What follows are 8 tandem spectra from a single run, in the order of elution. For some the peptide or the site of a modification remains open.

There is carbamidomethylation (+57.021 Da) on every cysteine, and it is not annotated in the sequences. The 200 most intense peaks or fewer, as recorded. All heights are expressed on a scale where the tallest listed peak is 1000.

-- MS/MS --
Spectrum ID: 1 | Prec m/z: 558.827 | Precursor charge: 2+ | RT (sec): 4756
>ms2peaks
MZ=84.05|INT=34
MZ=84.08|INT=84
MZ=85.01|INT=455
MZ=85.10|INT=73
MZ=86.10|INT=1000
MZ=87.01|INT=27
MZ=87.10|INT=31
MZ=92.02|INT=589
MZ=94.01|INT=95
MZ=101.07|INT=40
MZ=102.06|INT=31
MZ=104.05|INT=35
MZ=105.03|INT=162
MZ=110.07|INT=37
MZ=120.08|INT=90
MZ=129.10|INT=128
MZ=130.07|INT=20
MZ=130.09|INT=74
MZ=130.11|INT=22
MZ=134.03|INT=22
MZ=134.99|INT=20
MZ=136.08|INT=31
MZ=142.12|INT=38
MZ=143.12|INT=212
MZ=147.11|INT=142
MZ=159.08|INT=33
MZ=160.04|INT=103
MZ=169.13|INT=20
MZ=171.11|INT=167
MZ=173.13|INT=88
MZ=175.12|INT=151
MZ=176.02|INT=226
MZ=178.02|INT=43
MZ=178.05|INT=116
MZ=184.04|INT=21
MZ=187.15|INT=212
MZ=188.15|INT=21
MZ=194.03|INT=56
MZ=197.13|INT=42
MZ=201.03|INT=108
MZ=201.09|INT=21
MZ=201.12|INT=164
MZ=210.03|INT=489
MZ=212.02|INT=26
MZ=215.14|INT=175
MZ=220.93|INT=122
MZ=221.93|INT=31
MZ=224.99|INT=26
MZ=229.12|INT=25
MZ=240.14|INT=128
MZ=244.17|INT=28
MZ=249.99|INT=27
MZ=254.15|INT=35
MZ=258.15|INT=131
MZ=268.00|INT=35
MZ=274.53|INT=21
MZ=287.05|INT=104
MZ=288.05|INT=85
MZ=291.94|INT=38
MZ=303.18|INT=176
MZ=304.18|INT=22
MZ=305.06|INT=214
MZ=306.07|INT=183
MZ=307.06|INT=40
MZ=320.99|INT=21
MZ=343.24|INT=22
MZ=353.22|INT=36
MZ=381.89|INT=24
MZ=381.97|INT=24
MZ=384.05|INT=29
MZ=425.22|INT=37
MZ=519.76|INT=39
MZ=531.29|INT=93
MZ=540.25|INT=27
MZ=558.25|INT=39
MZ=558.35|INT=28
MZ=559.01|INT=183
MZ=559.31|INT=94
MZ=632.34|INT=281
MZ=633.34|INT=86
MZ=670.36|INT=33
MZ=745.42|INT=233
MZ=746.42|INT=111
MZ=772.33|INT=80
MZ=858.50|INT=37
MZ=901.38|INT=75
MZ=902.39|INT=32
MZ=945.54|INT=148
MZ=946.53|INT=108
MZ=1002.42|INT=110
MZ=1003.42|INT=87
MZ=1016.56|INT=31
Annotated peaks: y1 175.12; y3 303.18; y5 531.29; y6 632.34; y7 745.42; y8 858.50; y9 945.54; y10 1016.56; b2 171.11; b3 258.15; b3-18 240.14; b4-18 353.22; a2 143.12; immonium L/I 86.10; immonium L/I 13C 87.10; y3 13C 304.18; y6 13C 633.34; y7 13C 746.42; y9 13C 946.53
Candidates, best first:
  VASLLTIDGAR at M+1 (confidence 99%)
Formula: C48H86N14O16
Calculated mass: 1114.6346 Da

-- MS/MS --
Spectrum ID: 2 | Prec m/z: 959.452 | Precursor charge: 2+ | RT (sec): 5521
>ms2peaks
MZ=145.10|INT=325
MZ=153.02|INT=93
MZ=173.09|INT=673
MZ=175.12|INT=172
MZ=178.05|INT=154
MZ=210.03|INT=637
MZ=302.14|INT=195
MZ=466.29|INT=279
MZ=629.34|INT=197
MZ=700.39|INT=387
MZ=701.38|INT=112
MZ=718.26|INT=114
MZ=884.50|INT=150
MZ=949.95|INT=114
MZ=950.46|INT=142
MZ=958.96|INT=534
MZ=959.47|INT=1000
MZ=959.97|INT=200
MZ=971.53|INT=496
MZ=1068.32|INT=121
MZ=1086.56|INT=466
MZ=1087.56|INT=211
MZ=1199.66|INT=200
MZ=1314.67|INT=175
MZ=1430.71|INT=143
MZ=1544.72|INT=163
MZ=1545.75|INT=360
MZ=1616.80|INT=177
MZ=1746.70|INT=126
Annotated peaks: y1 175.12; y3 466.29; y4 629.34; y5 700.39; y7 884.50; y8 971.53; y9 1086.56; y10 1199.66; y11 1314.67; y13 1544.72; b2 173.09; b3 302.14; b7 718.26; a2 145.10; p-18^2+ 949.95; y9 13C 1087.56
Candidates, best first:
  TAEADDDLDSAIAYYKR at M+1 (confidence 99%)
Formula: C82H125N21O32
Calculated mass: 1915.8800 Da

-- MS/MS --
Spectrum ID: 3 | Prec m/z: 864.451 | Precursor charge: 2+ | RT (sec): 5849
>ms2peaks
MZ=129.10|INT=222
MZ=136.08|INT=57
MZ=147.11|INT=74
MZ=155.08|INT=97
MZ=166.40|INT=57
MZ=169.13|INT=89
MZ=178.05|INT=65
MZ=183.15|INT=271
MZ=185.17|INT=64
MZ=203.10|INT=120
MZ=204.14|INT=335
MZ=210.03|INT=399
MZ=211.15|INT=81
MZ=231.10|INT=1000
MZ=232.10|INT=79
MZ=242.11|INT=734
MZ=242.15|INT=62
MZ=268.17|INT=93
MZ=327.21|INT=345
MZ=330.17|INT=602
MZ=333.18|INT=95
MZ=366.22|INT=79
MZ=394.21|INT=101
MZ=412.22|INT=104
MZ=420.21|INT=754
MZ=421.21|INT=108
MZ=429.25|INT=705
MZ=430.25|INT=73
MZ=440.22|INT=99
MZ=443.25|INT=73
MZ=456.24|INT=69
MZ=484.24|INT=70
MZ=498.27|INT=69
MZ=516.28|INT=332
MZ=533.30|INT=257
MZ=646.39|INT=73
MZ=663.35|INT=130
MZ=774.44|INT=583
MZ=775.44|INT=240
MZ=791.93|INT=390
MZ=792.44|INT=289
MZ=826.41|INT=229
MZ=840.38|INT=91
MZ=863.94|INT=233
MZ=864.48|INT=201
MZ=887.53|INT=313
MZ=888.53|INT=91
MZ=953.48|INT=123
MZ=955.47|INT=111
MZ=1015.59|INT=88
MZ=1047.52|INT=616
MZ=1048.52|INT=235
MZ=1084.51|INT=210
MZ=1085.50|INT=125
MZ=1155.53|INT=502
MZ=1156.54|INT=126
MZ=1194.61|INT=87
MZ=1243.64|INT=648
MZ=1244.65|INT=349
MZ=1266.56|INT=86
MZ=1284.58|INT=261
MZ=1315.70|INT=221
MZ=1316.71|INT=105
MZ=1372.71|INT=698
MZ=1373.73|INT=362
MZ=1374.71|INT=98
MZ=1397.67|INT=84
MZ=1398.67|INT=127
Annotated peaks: y1 147.11; y2 204.14; y3 333.18; y4 420.21; y5 533.30; y6 646.39; y8 774.44; y9 887.53; y10 1015.59; y13 1315.70; y14 1372.71; y16^2+ 791.93; b3 242.11; b5 412.22; b9 840.38; b10 953.48; b13 1194.61; y1-18 129.10; b5-18 394.21; IGA internal 242.15; GPL internal 268.17; ISE internal 330.17; PLGGD internal 440.22; y4 13C 421.21; y8 13C 775.44; y16^2+ 13C 792.44; y9 13C 888.53; y13 13C 1316.71
Candidates, best first:
  SGPLGGDQQIGALISEGK at M+1 (confidence 99%)
Formula: C73H123N21O27
Calculated mass: 1725.8897 Da

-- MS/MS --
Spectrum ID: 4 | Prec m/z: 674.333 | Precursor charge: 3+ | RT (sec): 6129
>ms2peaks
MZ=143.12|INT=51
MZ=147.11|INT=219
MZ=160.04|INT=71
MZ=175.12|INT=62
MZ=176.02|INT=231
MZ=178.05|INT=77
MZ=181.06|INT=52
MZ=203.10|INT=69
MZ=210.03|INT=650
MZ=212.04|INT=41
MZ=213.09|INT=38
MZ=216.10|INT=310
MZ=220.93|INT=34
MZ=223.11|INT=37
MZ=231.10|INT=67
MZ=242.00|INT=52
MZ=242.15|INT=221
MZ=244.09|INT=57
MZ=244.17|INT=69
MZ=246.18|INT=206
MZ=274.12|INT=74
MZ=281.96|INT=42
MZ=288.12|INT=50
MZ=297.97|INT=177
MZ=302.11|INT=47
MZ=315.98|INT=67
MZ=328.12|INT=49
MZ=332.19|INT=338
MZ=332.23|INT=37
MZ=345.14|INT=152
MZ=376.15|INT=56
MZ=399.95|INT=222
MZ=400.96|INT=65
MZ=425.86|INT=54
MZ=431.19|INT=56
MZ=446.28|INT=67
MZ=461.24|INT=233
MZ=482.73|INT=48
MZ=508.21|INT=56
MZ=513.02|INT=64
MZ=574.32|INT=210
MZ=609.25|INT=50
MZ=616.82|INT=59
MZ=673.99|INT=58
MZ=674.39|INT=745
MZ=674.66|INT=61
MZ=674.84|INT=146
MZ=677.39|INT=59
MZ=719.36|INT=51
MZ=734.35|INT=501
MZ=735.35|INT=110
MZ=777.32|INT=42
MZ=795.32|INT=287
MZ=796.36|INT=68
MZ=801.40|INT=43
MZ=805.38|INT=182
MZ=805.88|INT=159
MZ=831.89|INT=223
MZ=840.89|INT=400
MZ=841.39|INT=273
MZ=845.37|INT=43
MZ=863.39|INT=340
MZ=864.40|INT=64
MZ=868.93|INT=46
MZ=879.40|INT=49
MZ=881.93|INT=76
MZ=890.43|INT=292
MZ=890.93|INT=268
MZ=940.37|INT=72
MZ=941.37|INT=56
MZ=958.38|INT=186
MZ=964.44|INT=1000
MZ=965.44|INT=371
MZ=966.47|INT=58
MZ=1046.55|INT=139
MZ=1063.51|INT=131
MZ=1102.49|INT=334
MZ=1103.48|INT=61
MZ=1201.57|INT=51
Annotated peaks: y1 147.11; y2 244.17; y8 801.40; y14^2+ 719.36; y16^2+ 805.38; y17^2+ 840.89; y18^2+ 890.43; b3 242.15; y16-18^2+ 796.36; y17-18^2+ 831.89; y20-18^2+ 966.47; y16^2+ 13C 805.88; y17^2+ 13C 841.39; y18^2+ 13C 890.93
Candidates, best first:
  AGIVAGDIITGVDGQDVASPK plus a calcium ion in place of two protons (+37.947 Da), site not determined (confidence 35%)

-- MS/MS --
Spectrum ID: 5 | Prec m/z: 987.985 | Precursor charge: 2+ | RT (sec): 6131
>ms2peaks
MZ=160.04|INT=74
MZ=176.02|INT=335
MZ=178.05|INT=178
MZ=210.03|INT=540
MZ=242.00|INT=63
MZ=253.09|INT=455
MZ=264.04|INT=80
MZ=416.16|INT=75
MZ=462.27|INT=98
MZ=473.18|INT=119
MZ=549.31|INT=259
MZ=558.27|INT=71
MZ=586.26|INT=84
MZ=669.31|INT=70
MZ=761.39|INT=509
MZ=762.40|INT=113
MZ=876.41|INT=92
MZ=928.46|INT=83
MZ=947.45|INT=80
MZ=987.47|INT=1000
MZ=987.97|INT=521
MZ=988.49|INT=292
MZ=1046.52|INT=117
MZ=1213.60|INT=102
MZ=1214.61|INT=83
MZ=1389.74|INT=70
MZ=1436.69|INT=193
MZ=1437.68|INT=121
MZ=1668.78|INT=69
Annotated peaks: y4 462.27; y5 549.31; y7 761.39; y8 876.41; y9 947.45; y10 1046.52; b2 253.09; b3 416.16; b4 473.18; b5 586.26; b8 928.46; b11 1213.60; b6-18 669.31; a5 558.27; b11 13C 1214.61
Candidates, best first:
  DHYGLTQIVADPDSPAFK at M+1 (confidence 99%)
Formula: C89H132N22O29
Calculated mass: 1972.9531 Da

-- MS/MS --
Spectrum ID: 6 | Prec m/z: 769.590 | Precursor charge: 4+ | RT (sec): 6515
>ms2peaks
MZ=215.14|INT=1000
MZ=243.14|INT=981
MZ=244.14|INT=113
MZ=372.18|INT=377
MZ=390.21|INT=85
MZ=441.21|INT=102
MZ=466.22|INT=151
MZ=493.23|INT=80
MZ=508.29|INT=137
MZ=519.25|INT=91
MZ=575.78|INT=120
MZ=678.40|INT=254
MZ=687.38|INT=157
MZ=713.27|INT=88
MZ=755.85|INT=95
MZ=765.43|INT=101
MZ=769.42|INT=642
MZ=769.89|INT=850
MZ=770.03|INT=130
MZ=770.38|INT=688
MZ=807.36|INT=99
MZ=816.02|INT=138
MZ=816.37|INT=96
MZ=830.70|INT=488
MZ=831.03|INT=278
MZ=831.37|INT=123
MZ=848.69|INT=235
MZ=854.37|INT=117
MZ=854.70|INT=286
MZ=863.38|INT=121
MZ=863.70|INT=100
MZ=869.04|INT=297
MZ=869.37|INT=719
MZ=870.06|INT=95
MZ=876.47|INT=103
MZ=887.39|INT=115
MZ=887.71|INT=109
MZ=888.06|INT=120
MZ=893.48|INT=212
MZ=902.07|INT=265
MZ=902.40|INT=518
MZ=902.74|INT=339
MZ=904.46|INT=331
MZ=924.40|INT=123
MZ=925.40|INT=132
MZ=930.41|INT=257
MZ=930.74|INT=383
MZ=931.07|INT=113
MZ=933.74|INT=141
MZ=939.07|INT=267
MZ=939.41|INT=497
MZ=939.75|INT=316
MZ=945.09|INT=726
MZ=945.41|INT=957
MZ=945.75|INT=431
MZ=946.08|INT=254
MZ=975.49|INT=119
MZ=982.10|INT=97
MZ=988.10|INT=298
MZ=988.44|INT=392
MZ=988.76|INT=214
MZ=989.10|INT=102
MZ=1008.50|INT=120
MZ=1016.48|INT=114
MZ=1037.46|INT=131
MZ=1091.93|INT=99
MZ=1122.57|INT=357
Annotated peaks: y4 508.29; y6 678.40; y7 765.43; y8 893.48; y9 1008.50; y18^2+ 1016.48; y23^3+ 869.04; y24^3+ 902.07; y25^3+ 945.09; y26^3+ 988.10; b2 243.14; b3 372.18; b19^2+ 1091.93; y8-17 876.47; a2 215.14; b2 13C 244.14; y23^3+ 13C 869.37; y24^3+ 13C 902.40; y24^3+ 13C2 902.74; y25^3+ 13C 945.41; y25^3+ 13C2 945.75; y25^3+ 13C3 946.08; y26^3+ 13C 988.44
Candidates, best first:
  LEEVDAAYDAGRCDVYTTDQSGLYGIR with a calcium ion in place of two protons (+37.947 Da) (unlocalised) (confidence 40%)

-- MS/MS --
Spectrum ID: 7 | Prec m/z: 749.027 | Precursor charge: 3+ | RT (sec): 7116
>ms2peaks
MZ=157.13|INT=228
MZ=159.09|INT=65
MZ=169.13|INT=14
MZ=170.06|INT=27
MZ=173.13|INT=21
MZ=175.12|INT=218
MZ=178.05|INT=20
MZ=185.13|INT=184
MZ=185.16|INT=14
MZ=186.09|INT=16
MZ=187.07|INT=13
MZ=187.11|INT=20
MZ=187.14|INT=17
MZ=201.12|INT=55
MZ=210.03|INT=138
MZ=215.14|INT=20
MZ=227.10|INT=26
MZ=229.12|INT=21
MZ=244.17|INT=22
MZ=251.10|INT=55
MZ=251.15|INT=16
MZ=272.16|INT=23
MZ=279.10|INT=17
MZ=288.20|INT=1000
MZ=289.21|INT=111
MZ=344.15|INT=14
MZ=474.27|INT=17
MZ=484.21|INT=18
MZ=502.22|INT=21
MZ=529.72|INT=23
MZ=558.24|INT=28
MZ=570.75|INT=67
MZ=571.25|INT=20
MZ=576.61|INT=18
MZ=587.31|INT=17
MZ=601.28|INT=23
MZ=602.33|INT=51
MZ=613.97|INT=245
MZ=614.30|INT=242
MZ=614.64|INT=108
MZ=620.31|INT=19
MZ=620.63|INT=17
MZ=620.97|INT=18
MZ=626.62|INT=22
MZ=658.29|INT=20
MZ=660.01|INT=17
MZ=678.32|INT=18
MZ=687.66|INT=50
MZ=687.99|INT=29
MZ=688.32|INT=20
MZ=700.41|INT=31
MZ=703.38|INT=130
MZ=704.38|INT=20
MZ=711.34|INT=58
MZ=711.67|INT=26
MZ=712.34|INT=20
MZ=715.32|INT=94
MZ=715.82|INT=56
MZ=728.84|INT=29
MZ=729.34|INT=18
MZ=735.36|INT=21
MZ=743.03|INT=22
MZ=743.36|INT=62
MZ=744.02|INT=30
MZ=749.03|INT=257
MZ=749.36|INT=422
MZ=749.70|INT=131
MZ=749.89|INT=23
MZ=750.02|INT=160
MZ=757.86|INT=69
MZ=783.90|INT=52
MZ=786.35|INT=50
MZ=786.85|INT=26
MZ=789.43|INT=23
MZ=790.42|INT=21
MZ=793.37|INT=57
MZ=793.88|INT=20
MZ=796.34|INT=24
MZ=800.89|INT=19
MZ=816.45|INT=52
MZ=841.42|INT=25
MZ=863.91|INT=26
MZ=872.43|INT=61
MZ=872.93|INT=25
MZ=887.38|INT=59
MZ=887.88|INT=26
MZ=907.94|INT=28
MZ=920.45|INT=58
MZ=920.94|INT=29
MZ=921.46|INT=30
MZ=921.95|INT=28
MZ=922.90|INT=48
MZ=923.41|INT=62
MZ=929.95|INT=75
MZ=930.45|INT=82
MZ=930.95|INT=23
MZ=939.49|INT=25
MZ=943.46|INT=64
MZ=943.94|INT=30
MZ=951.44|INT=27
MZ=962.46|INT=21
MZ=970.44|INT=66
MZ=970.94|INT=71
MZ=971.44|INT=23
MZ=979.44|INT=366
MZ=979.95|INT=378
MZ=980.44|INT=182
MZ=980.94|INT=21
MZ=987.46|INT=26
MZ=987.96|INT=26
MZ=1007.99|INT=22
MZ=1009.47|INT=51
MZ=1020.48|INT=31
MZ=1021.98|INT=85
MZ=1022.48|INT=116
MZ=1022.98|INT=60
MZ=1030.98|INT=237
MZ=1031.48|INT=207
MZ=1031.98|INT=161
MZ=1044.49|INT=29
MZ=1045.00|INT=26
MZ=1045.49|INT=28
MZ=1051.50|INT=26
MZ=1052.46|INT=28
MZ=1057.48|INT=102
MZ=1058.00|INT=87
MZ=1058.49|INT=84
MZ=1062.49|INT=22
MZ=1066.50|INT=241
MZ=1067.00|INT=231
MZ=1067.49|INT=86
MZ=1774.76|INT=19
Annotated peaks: y1 175.12; y2 288.20; y4 474.27; y5 602.33; y6 703.38; y15^2+ 872.43; y16^2+ 929.95; y17^2+ 987.46; y18^2+ 1030.98; y18^3+ 687.66; y19^2+ 1066.50; y19^3+ 711.34; b2 185.13; b3 272.16; b5 502.22; y16-18^2+ 920.94; y18-18^2+ 1021.98; y19-18^2+ 1057.48; b5-18 484.21; a2 157.13; a3 244.17; p-18^3+ 743.03; p-17^3+ 743.36; p^3+ 749.03; IS-28 internal 173.13; AD internal 187.07; IT-28 internal 187.14; IS internal 201.12; IT internal 215.14; DI internal 229.12; DDI internal 344.15; y2 13C 289.21; y18^3+ 13C 687.99; y18^3+ 13C2 688.32; y6 13C 704.38; y19^3+ 13C 711.67; p^3+ 13C 749.36; p^3+ 13C2 749.70; y15^2+ 13C 872.93; y16^2+ 13C 930.45; y16^2+ 13C2 930.95; y17^2+ 13C 987.96; y18-18^2+ 13C 1022.48; y18-18^2+ 13C2 1022.98; y18^2+ 13C 1031.48; y18^2+ 13C2 1031.98; y19^2+ 13C 1067.00
Candidates, best first:
  IASDDIYLEGISNITQADIR with a calcium ion in place of two protons (+37.947 Da); the site is not settled (confidence 90%)

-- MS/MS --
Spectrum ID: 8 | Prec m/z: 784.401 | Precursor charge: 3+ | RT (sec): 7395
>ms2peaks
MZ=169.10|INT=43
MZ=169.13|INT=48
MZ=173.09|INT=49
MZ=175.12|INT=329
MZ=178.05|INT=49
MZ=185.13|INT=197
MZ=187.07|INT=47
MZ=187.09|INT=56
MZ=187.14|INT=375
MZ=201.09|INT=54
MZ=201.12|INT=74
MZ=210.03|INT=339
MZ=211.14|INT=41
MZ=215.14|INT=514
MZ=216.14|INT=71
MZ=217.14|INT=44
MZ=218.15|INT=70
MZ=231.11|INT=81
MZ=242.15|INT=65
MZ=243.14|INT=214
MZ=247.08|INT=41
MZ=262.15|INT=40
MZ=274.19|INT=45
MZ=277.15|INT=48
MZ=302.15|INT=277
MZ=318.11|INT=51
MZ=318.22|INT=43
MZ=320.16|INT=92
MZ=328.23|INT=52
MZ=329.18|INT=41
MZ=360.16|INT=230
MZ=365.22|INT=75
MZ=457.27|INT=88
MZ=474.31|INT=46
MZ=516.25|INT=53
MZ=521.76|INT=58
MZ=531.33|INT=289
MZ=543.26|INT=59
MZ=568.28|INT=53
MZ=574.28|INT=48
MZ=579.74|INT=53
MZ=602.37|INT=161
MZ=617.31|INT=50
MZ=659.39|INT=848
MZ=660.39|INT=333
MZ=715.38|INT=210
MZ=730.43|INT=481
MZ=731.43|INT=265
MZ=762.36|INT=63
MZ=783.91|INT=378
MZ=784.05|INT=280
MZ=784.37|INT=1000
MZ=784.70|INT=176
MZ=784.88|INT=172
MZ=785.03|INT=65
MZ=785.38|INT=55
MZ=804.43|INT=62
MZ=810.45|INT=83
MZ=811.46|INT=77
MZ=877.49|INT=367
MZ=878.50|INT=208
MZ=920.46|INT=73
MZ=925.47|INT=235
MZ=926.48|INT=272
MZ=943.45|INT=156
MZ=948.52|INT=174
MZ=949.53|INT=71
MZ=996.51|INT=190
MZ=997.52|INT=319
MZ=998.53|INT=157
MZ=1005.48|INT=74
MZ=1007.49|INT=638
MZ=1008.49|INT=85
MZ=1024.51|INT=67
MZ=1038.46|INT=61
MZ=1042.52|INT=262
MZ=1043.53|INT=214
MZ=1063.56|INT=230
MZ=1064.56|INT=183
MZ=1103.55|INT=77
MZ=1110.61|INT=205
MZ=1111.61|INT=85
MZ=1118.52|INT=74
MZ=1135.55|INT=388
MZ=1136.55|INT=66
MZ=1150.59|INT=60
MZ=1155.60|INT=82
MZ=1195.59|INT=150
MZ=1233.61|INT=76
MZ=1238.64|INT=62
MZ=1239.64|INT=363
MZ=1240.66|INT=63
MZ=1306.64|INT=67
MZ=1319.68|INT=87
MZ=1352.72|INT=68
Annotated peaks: y1 175.12; y2 274.19; y4 474.31; y5 531.33; y6 602.37; y7 659.39; y8 730.43; y9 877.49; y10 948.52; y11 1063.56; b6 543.26; b10 943.45; b11 1042.52; b12 1155.60; b11-18 1024.51; MDA internal 318.11; AGTV internal 329.18; LMD internal 360.16; y7 13C 660.39; y8 13C 731.43; y9 13C 878.50; y10 13C 949.53; b11 13C 1043.53; y11 13C 1064.56
Candidates, best first:
  ASAGQQEITGVLMDAFAGAGTVVR at M+2 (confidence 99%)
Formula: C100H165N29O34S
Calculated mass: 2348.1794 Da

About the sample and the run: Proteolytic enzyme: trypsin. For these measurements the instrument was Q Exactive.